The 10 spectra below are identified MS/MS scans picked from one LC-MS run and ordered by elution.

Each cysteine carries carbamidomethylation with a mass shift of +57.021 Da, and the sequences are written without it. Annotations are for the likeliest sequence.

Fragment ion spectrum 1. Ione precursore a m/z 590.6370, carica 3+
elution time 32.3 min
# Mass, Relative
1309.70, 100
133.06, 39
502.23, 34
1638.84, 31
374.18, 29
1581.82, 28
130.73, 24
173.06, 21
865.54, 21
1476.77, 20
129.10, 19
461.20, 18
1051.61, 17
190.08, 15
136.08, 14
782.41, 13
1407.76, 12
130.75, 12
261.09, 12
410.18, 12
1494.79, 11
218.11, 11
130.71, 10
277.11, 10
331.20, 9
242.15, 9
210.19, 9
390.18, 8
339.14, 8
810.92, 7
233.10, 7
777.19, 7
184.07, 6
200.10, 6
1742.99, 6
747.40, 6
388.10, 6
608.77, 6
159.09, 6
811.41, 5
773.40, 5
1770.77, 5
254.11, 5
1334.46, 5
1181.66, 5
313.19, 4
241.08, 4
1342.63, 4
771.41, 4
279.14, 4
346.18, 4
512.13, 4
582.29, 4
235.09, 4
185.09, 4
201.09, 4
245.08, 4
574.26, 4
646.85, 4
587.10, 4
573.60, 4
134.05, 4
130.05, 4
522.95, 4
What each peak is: 133.06 y1 +N; 190.08 y2 +G; 277.11 y3 +S; 461.20 y5 +PS; 865.54 b9; 1051.61 b10 +W; 1309.70 b12 +EE; 747.40 b14++ +PS; 173.06 y2-NH3; 1476.77 b14-NH3; 782.41 b15-NH3++; 159.09 imm. W
Peptide: PRKKAAAAAWEEPSSGN
Estimated probability: 90%
Also possible: none close
Elemental formula: C76H120N24O25
Share of listed intensity explained: 38%
From protein: Protein RCC2 (RCC2, Q9P258)
Protein's organism: Homo sapiens
Measured neutral mass: 1768.889 Da

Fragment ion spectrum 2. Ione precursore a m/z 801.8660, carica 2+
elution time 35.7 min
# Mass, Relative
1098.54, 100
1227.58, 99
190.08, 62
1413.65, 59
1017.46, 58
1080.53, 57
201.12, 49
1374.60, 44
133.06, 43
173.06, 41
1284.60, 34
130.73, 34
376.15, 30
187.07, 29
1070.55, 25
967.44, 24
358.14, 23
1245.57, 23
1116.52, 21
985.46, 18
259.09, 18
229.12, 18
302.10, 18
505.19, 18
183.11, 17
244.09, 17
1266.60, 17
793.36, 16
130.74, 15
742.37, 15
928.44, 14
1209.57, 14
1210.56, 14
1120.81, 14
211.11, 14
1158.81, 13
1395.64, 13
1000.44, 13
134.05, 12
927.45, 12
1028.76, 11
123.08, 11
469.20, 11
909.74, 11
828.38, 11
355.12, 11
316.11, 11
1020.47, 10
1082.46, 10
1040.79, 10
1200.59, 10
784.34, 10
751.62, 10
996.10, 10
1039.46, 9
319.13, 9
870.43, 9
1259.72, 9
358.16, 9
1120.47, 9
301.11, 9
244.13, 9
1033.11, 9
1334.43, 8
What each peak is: 133.06 y1 +N; 190.08 y2 +G; 319.13 y3 +E; 376.15 y4 +G; 505.19 y5 +E; 1017.46 y10; 1116.52 y11 +V; 1245.57 y12 +E; 1374.60 y13 +E; 229.12 b2 +EV; 358.16 b3 +E; 742.37 b6 +EVR; 928.44 b8 +EG; 985.46 b9 +G; 1098.54 b10 +I; 1227.58 b11 +E; 1284.60 b12 +G; 1413.65 b13 +E; 173.06 y2-NH3; 301.11 y3-H2O; 302.10 y3-NH3; 358.14 y4-H2O; 1000.44 y10-NH3; 211.11 b2-H2O; 469.20 b4-H2O; 967.44 b9-H2O; 1080.53 b10-H2O; 1209.57 b11-H2O; 1210.56 b11-NH3; 1266.60 b12-H2O; 1395.64 b13-H2O; 201.12 a2; 1070.55 a10; 187.07 EG internal; 244.09 EGG internal; 259.09 EE internal; 316.11 EGE internal
Peptide: EVEEVREGGIEGEGN
Estimated probability: 99%
Also possible: none close
Elemental formula: C64H103N19O29
Share of listed intensity explained: 77%
From protein: DBIRD complex subunit ZNF326 (ZNF326, Q5BKZ1)
Protein's organism: Homo sapiens
Measured neutral mass: 1601.717 Da

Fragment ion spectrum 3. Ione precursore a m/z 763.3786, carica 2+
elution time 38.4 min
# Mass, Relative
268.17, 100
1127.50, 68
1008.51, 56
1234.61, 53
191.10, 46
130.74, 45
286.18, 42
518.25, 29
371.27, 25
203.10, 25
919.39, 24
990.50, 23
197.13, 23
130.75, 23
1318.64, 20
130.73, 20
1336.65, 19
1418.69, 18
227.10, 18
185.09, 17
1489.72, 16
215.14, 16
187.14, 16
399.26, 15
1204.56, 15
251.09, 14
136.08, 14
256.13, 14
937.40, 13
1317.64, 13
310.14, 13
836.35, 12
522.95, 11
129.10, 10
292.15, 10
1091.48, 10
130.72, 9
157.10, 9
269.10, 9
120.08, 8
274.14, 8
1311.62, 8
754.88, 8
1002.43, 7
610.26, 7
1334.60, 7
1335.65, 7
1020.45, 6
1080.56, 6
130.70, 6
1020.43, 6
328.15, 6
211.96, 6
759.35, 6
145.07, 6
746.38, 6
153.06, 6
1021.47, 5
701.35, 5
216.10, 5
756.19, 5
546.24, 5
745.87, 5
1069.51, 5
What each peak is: 191.10 y2 +TA; 292.15 y3 +T; 518.25 y5 +PE; 1127.50 y11; 1311.62 y13 +AL; 215.14 b2 +LT; 286.18 b3 +A; 399.26 b4 +L; 1008.51 b10; 1234.61 b12 +PE; 1335.65 b13 +T; 274.14 y3-H2O; 197.13 b2-H2O; 268.17 b3-H2O; 990.50 b10-H2O; 1317.64 b13-H2O; 1418.69 b14-H2O; 187.14 a2; 371.27 a4; 157.10 SP-CO internal; 185.09 SP internal; 203.10 TT internal; 227.10 PE internal; 310.14 PET-H2O internal; 328.15 PET internal; 610.26 PNHSSS internal; 1318.64 b13-H2O isotope
Peptide: LTALPNHSSSPETTA
Estimated probability: 90%
Also possible: none close
Elemental formula: C64H104N18O25
Share of listed intensity explained: 64%
From protein: tRNA:m(4)X modification enzyme TRM13 homolog (TRMT13, Q9NUP7)
Protein's organism: Homo sapiens
Measured neutral mass: 1524.743 Da

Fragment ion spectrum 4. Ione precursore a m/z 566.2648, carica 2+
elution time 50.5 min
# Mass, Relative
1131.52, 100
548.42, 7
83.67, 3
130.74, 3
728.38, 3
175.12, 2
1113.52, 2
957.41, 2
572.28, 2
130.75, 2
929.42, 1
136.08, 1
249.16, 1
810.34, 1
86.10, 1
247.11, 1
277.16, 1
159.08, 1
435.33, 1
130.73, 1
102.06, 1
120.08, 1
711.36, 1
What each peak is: 175.12 y1 +R; 572.28 y4 +YSF; 728.38 y5 +R; 810.34 b6; 957.41 b7 +F; 711.36 y5-NH3; 247.11 a2; 929.42 a7; 1131.52 prec; 102.06 imm. E; 120.08 imm. F; 136.08 imm. Y
Peptide: (-17.03)-QYERYSFR
Estimated probability: 90%
Also possible: none close
Elemental formula: C52H70N14O15
Share of listed intensity explained: 83%
From protein: Cartilage-associated protein (CRTAP, O75718)
Protein's organism: Homo sapiens
Measured neutral mass: 1130.515 Da

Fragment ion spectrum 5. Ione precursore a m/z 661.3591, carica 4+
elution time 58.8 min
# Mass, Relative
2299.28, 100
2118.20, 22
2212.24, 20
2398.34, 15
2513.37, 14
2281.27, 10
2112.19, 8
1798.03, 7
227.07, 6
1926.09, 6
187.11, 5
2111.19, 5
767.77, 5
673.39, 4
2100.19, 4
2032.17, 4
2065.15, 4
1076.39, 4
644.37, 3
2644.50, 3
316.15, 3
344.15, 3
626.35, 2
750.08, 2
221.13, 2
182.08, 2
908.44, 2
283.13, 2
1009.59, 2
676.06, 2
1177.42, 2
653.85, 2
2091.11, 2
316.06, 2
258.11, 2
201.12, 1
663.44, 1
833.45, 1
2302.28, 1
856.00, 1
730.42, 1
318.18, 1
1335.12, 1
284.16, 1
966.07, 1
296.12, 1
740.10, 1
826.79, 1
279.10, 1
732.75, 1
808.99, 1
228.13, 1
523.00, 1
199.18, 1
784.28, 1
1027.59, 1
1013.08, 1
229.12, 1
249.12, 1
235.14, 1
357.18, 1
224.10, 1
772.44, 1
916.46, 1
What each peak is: 182.08 y1 +Y; 283.13 y2 +T; 2111.19 y18; 2212.24 y19 +T; 2299.28 y20 +S; 2398.34 y21 +V; 2513.37 y22 +D; 344.15 b3 +(+42.01)-SDV; 2281.27 y20-H2O; 227.07 b2-H2O; 316.15 a3; 187.11 VS internal; 228.13 VQ internal; 357.18 ENI internal; 2112.19 y18 isotope
Peptide: (+42.01)-SDVSTSVQSKFARLAKKKENITY
Estimated probability: 90%
Also possible: none close
Elemental formula: C116H192N32O38
Share of listed intensity explained: 62%
From protein: LINE-1 type transposase domain-containing protein 1 (L1TD1, Q5T7N2)
Protein's organism: Homo sapiens
Measured neutral mass: 2641.407 Da

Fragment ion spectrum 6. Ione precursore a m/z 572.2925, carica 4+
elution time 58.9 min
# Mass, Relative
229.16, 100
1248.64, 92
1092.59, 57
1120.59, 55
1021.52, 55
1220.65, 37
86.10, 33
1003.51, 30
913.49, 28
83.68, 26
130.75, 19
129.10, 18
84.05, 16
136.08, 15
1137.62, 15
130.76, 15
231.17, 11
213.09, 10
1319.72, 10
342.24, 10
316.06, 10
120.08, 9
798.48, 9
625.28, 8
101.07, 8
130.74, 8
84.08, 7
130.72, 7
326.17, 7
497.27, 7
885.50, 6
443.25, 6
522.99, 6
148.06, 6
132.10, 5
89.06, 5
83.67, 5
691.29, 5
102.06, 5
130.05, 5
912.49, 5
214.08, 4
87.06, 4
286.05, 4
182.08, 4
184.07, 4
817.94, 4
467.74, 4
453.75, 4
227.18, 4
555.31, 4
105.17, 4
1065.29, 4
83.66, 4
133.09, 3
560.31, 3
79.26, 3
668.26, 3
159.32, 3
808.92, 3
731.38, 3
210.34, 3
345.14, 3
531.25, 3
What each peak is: 148.06 y1 +E; 625.28 y5; 467.74 b9++; 1021.52 b10 +S; 1120.59 b11 +V; 1248.64 b12 +Q; 731.38 b14++ +VN; 130.05 y1-H2O; 1003.51 b10-H2O; 1092.59 a11; 1220.65 a12; 84.05 imm. E-H2O; 84.08 imm. K-NH3; 86.10 imm. L/I; 87.06 imm. N; 101.07 imm. Q; 102.06 imm. E; 120.08 imm. F; 136.08 imm. Y
Peptide: RGSYRGGSISVQVNSIKFDSE
Estimated probability: 90%
Also possible: none close
Elemental formula: C97H156N30O34
Share of listed intensity explained: 52%
From protein: Nucleolar and coiled-body phosphoprotein 1 (NOLC1, Q14978)
Protein's organism: Homo sapiens
Measured neutral mass: 2285.141 Da

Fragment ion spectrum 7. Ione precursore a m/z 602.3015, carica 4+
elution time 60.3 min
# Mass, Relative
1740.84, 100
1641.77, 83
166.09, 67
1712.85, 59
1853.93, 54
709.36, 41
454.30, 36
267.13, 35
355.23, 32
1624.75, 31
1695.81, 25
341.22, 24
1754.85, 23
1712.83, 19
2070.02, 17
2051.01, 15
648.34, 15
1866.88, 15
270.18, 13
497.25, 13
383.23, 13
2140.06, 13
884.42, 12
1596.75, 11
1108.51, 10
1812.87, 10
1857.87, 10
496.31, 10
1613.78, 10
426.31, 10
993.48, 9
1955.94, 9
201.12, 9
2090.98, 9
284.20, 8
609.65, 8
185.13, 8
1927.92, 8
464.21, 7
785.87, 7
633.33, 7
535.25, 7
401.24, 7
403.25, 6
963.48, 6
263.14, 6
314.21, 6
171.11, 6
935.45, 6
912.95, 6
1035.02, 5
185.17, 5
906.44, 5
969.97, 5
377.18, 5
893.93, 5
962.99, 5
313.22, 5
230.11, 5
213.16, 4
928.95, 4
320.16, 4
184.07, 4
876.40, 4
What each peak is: 166.09 y1 +F; 267.13 y2 +T; 1812.87 y17; 709.36 b6; 993.48 b8 +FH; 497.25 b8++; 1108.51 b9 +D; 785.87 b13++; 1641.77 b14 +A; 1740.84 b15 +V; 1853.93 b16 +L; 962.99 b17++ +A; 1035.02 b19++ +SG; 2140.06 b20 +A; 320.16 y3-H2O; 377.18 y4-H2O; 464.21 y5-H2O; 535.25 y6-H2O; 648.34 y7-H2O; 1624.75 b14-NH3; 2051.01 b19-H2O; 1613.78 a14; 1712.85 a15; 171.11 AV internal; 185.13 LA internal; 185.17 VL-CO internal; 213.16 VL internal; 230.11 GAT internal; 284.20 AVL internal; 355.23 AVLA internal
Peptide: (-17.03)-QKRTPDFHDKYGNAVLASGATF
Estimated probability: 99%
Also possible: none close
Elemental formula: C108H160N30O33
Share of listed intensity explained: 65%
From protein: Cytochrome c oxidase subunit 7B, mitochondrial (COX7B, P24311)
Protein's organism: Homo sapiens
Measured neutral mass: 2405.177 Da

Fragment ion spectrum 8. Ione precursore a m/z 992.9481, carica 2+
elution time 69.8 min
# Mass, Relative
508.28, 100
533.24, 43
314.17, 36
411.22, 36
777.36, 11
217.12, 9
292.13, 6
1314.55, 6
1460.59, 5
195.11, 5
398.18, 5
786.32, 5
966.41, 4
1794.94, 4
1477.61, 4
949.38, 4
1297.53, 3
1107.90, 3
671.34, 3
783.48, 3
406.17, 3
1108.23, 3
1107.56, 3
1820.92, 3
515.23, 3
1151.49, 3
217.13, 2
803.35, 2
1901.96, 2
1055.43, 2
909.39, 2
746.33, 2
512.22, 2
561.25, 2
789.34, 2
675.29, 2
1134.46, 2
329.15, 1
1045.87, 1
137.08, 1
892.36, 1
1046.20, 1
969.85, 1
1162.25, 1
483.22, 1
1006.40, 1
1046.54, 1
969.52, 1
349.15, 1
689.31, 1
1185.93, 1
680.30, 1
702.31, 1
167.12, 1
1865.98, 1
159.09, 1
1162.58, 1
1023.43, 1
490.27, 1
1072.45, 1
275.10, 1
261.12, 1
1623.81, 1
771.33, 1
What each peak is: 217.12 y2 +PT; 314.17 y3 +P; 411.22 y4 +P; 508.28 y5 +P; 671.34 y6 +Y; 292.13 b2 +YQ; 406.17 b3 +N; 689.31 b5 +PW; 803.35 b6 +N; 966.41 b7 +Y; 1023.43 b8 +G; 1151.49 b9 +Q; 1314.55 b10 +Y; 1477.61 b11 +Y; 490.27 y5-H2O; 275.10 b2-NH3; 786.32 b6-NH3; 949.38 b7-NH3; 1006.40 b8-NH3; 1134.46 b9-NH3; 1297.53 b10-NH3; 1460.59 b11-NH3; 167.12 PP-CO internal; 195.11 PP internal; 261.12 YP internal; 349.15 YGQ internal; 398.18 NPW internal; 512.22 NPWN internal; 561.25 PWNY internal; 746.33 PWNYGQ internal; 159.09 imm. W
Peptide: YQNPWNYGQYYPPPPT
Estimated probability: 99%
Also possible: none close
Elemental formula: C96H121N21O26
Share of listed intensity explained: 70%
From protein: Pre-mRNA-processing factor 39 (PRPF39, Q86UA1)
Protein's organism: Homo sapiens
Measured neutral mass: 1983.882 Da

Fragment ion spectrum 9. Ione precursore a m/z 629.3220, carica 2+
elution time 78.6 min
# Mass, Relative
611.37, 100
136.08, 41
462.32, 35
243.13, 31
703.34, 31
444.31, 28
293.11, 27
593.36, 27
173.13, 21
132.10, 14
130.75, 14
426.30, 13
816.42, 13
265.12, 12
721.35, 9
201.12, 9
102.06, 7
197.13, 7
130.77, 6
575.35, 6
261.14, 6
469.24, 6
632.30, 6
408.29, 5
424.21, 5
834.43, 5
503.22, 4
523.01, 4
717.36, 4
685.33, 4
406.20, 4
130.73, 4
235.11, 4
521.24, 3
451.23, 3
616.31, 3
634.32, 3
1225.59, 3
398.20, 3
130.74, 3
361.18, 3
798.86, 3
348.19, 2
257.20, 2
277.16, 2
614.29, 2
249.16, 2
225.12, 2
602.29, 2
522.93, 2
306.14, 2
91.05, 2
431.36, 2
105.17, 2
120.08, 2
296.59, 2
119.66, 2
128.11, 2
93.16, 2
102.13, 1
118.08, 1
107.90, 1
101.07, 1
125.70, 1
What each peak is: 132.10 y1 +L; 261.14 y2 +E; 424.21 y3 +Y; 201.12 b2 +TV; 721.35 b8; 834.43 b9 +I; 243.13 y2-H2O; 406.20 y3-H2O; 398.20 b5-H2O; 469.24 b6-H2O; 632.30 b7-H2O; 703.34 b8-H2O; 816.42 b9-H2O; 173.13 a2; 306.14 AYA internal; 348.19 YAI internal; 102.06 imm. E; 136.08 imm. Y
Peptide: TVGGTAYAIYEL
Estimated probability: 90%
Also possible: none close
Elemental formula: C58H88N12O19
Share of listed intensity explained: 37%
From protein: Cytochrome c oxidase subunit 7A2, mitochondrial (COX7A2, P14406)
Protein's organism: Homo sapiens
Measured neutral mass: 1256.629 Da

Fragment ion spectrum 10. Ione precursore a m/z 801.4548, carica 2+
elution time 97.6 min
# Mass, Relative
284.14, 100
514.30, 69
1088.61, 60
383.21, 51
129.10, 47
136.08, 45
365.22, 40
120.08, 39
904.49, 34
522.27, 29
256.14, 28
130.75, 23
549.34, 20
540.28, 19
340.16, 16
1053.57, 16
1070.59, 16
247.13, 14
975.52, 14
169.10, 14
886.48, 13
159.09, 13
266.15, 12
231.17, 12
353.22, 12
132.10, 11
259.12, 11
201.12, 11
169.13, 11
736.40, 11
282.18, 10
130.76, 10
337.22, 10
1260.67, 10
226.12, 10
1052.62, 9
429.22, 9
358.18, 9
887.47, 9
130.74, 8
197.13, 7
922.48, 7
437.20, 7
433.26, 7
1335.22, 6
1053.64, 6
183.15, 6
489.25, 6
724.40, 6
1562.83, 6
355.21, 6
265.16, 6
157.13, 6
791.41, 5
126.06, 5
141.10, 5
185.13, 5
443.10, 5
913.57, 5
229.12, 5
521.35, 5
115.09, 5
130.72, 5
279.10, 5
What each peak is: 132.10 y1 +L; 231.17 y2 +V; 514.30 y4 +PW; 1053.57 y10; 185.13 b2 +AL; 282.18 b3 +P; 353.22 b4 +A; 549.34 b6 +PV; 975.52 b11; 1088.61 b12 +I; 1070.59 b12-H2O; 157.13 a2; 521.35 a6; 226.12 PGA internal; 266.15 PAP internal; 340.16 PGAN internal; 365.22 PAPV internal; 383.21 PWV internal; 540.28 PGANSI internal; 159.09 imm. W
Peptide: ALPAPVPGANSIPWVL
Estimated probability: 99%
Also possible: none close
Elemental formula: C77H120N18O19
Share of listed intensity explained: 40%
From protein: Sal-like protein 4 (SALL4, Q9UJQ4)
Protein's organism: Homo sapiens
Measured neutral mass: 1600.895 Da

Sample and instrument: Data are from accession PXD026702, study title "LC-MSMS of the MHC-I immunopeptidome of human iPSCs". Derived from Homo sapiens. Sample preparation did not include digestion with a protease. Measurements were performed with Q Exactive HF as the instrument.